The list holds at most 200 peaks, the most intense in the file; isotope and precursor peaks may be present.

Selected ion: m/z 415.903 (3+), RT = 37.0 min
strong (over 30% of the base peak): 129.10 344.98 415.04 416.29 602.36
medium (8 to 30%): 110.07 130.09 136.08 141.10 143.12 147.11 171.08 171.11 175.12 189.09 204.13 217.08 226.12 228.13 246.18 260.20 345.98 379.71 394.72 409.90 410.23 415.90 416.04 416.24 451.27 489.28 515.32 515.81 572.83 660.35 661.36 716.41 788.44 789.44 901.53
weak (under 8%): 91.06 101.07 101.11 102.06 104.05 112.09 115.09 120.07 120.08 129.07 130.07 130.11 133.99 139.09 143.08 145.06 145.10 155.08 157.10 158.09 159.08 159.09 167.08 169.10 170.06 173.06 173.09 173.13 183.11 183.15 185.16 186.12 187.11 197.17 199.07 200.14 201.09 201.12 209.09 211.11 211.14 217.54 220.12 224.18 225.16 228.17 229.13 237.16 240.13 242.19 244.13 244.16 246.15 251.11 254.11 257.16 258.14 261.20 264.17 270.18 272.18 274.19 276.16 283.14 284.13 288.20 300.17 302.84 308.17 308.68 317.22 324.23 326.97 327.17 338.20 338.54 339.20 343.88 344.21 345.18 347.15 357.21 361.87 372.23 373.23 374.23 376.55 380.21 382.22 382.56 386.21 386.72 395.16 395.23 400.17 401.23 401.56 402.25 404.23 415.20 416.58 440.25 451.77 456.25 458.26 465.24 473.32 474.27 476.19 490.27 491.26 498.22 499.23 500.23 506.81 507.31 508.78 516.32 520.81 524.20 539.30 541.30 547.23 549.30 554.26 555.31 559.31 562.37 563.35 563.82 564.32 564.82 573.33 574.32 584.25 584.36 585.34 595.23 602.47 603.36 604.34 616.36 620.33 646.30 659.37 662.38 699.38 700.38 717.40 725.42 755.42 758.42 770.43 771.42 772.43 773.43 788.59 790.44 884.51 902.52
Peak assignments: 147.11 is y1, 204.13 is y2, 317.22 is y3, 473.32 is y4, 237.16 is y4(2+), 602.36 is y5, 788.44 is y6, 394.72 is y6(2+), 901.53 is y7, 451.27 is y7(2+), 515.32 is y8(2+), 343.88 is y8(3+), 572.83 is y9(2+), 382.22 is y9(3+), 217.08 is b2, 345.18 is b3, 173.09 is b3(2+), 458.26 is b4, 465.24 is b7(2+), 129.10 is y1-H2O, 130.09 is y1-NH3, 186.12 is y2-H2O, 187.11 is y2-NH3, 584.36 is y5-H2O, 585.34 is y5-NH3, 770.43 is y6-H2O, 771.42 is y6-NH3, 386.21 is y6-NH3(2+), 884.51 is y7-NH3, 506.81 is y8-NH3(2+), 563.82 is y9-H2O(2+), 564.32 is y9-NH3(2+), 199.07 is b2-H2O, 327.17 is b3-H2O, 440.25 is b4-H2O, 541.30 is b9-H2O(2+), 189.09 is a2, 409.90 is precursor-H2O(3+), 415.90 is precursor(3+), 357.21 is internal DKL, 101.11 is imm. K, 102.06 is imm. E, 112.09 is imm. R-NH3, 159.09 is imm. W, 130.11 is y1-H2O M+1, 382.56 is y9(3+) M+1, 386.72 is y6-NH3(2+) M+1, 395.23 is y6(2+) M+1, 410.23 is precursor-H2O(3+) M+1, 416.24 is precursor(3+) M+1, 451.77 is y7(2+) M+1, 507.31 is y8-NH3(2+) M+1, 515.81 is y8(2+) M+1, 564.82 is y9-NH3(2+) M+1, 573.33 is y9(2+) M+1, 603.36 is y5 M+1, 772.43 is y6-NH3 M+1, 789.44 is y6 M+1, 790.44 is y6 M+2, 902.52 is y7 M+1
Sequence: TDKLWERLGK, confident
Modifications: none | Calculated monoisotopic mass: 1244.6877 Da | Intensity explained: 40% | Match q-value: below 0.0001 | Protein: ATP-dependent RNA helicase DDX1 (Ddx1, Q91VR5) | Species: Mus musculus | Measured neutral mass: 1244.687 Da | Order not shown by the fragments: none

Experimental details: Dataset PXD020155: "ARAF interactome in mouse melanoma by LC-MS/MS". The material is from Mus musculus. Sample conditions: strain: NRAS-mutated mouse melanoma cells; material: cultured melanoma cells; medium: HAM F-12 with 10% fetal bovine serum; extract: anti-ARAF immunoprecipitation, on-bead tryptic digest. Peptides were generated by digestion with trypsin. Peptides were fragmented with HCD and the spectra were recorded on Q Exactive HF-X.